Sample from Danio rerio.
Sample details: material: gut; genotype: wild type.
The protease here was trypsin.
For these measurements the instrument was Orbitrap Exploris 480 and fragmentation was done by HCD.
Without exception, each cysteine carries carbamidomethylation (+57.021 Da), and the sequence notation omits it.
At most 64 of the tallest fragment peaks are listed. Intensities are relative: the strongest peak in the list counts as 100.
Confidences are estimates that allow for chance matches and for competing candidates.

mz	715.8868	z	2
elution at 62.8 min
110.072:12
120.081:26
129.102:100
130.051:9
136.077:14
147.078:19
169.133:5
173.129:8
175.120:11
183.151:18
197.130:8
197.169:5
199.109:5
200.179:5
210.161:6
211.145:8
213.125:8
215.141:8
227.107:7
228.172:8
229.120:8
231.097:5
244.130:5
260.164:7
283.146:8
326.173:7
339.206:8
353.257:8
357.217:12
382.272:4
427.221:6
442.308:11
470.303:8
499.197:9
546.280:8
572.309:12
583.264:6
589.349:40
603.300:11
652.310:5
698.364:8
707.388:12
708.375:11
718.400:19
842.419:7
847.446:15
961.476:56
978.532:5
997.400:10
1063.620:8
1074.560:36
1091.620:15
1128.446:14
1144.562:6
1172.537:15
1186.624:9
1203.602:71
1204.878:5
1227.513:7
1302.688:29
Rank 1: KVEINEEPFGIR (prob. 99%)
Modifications: none | Elemental formula: C64H103N17O20 | Theoretical neutral mass: 1429.7565 Da | Share of listed intensity explained: 49% | Backbone bonds with an ion: 8 of 11 | From protein: Sucrase-isomaltase, intestinal (si, A0AC58HWA7) | Protein's organism: Danio rerio | Observed mass: 1429.759 Da
Ions assigned:
110.072:12 ?
120.081:26 imm F
129.102:100 ?
130.051:9 ?
136.077:14 ?
147.078:19 ?
169.133:5 ?
173.129:8 ?
175.120:11 y1
183.151:18 ?
197.130:8 ?
197.169:5 ?
199.109:5 ?
200.179:5 a2
210.161:6 b2-H2O
211.145:8 b2-NH3
213.125:8 ?
215.141:8 ?
227.107:7 ?
228.172:8 b2
229.120:8 int(VE)
231.097:5 ?
244.130:5 ?
260.164:7 ?
283.146:8 ?
326.173:7 ?
339.206:8 b3-H2O
353.257:8 ?
357.217:12 b3
382.272:4 ?
427.221:6 ?
442.308:11 a4
470.303:8 b4
499.197:9 ?
546.280:8 ?
572.309:12 y5-NH3
583.264:6 ?
589.349:40 y5
603.300:11 ?
652.310:5 ?
698.364:8 ?
707.388:12 precursor-NH3++
708.375:11 ?
718.400:19 y6
842.419:7 b7
847.446:15 y7
961.476:56 y8
978.532:5 ?
997.400:10 ?
1063.620:8 ?
1074.560:36 y9
1091.620:15 ?
1128.446:14 ?
1144.562:6 ?
1172.537:15 ?
1186.624:9 ?
1203.602:71 y10
1204.878:5 ?
1227.513:7 ?
1302.688:29 y11